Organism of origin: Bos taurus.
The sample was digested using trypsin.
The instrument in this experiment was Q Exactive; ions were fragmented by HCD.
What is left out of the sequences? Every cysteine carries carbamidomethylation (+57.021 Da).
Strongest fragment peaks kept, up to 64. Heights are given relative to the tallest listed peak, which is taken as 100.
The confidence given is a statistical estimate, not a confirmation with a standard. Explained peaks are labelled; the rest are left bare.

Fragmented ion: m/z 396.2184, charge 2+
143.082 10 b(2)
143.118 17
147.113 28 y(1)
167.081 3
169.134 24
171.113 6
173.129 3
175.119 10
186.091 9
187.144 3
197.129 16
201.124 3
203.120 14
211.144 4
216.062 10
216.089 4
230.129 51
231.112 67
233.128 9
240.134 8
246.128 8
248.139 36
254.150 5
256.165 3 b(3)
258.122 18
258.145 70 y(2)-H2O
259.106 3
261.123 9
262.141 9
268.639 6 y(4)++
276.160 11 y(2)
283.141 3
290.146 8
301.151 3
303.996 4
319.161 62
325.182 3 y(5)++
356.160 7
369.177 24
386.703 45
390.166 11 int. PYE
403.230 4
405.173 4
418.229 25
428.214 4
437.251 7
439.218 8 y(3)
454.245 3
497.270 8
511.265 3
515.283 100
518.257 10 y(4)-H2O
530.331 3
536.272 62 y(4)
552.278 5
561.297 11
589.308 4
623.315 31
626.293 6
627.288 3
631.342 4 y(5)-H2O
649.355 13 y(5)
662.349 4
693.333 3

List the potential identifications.
AAIPYEK (very strong)
Likely also present: QFPVGDK, 2+, precursor 395.71. Ions: y(2) 262.141, y(3) 319.161, y(4) 418.229, y(5) 515.283, y(6) 662.349